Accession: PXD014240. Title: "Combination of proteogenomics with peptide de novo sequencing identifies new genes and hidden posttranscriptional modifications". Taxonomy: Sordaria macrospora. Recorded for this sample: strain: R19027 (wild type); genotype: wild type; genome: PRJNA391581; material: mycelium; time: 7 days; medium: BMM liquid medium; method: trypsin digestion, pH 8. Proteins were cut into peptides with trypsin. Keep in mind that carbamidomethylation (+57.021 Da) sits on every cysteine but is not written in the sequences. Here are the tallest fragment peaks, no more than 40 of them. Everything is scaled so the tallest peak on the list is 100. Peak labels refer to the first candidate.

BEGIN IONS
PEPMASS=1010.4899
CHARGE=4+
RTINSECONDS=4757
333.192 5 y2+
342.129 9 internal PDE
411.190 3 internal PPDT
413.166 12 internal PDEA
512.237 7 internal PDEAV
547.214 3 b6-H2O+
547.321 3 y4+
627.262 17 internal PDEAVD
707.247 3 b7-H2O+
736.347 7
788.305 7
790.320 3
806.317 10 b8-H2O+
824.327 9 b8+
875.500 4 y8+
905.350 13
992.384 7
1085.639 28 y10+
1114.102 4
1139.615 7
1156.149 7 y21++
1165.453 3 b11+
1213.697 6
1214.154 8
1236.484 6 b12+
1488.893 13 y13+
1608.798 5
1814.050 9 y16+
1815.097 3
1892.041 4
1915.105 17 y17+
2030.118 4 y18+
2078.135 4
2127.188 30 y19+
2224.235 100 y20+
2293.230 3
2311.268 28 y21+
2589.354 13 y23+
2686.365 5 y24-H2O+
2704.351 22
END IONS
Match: ATSSSMCVPDEAVDYDSPPDTPLDFKKPLGTGITLWK (90%)
Mods: only the fixed ones; Molecular formula: C179H276N42O60S2; Calculated monoisotopic mass: 4037.9278 Da; Bond coverage: 15 of 36; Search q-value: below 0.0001; Protein: Extracellular serine-rich protein (SMACR_08770, A0A8S8ZLK9); Organism: Sordaria macrospora; Neutral mass: 4037.930 Da; Order taken from the database: A1-V8, P9-E11, V13-D14, Y15-D16, P22-D24, F25-K27, P28-L29, G30-I33, T34-L35, W36-K37